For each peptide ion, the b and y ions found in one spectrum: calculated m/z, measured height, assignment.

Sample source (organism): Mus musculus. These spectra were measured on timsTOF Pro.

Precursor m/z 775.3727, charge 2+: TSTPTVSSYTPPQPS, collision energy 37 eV
(525.267,100) y5+
(428.214,44) y4+
(674.336,41) b7+
(488.235,37) b5+
(1025.479,36) b10+
(387.187,33) b4+
(587.304,33) b6+
(963.442,29) y9+
(626.314,29) y6+
(331.161,24) y3+
(924.431,20) b9+
(876.410,16) y8+
(1062.510,15) y10+
(761.368,13) b8+

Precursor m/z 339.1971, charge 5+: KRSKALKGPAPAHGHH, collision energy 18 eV
(435.288,100) b8++
(363.675,95) y7++
(406.777,72) b7++
(350.157,59) y3+
(558.253,56) y5+
(684.452,49) b6+
(655.306,43) y6+
(571.367,36) b5+
(440.712,35) y9++
(372.235,26) b3+
(726.343,25) y7+

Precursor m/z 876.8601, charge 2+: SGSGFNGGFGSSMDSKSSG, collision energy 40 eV
(711.298,100) y7+
(811.337,66) b9+
(885.362,50) y9+
(580.257,42) y6+
(465.230,41) y5+
(664.269,39) b8+
(942.383,31) y10+
(550.226,30) b6+
(607.247,28) b7+
(868.358,26) b10+
(1089.452,20) y11+
(798.330,15) y8+

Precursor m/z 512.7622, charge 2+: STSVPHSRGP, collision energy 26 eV
(650.337,100) y6+
(836.437,39) y8+
(329.193,28) y3+
(749.405,28) y7+
(375.187,26) b4+
(609.299,21) b6+
(696.331,19) b7+
(416.225,17) y4+
(553.284,11) y5+

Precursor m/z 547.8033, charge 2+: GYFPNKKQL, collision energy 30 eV
(727.446,100) y6+
(874.515,28) y7+
(388.255,18) y3+
(835.446,16) b7+
(368.160,15) b3+
(516.350,11) y4+
(630.393,8) y5+
(579.256,7) b5+
(963.505,7) b8+
(465.213,6) b4+

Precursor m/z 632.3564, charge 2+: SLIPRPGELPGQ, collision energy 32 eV
(950.505,100) y9+
(301.151,88) y3+
(963.562,64) b9+
(600.299,37) y6+
(567.361,32) b5+
(314.207,31) b3+
(414.235,30) y4+
(697.352,30) y7+
(850.478,21) b8+
(1063.589,5) y10+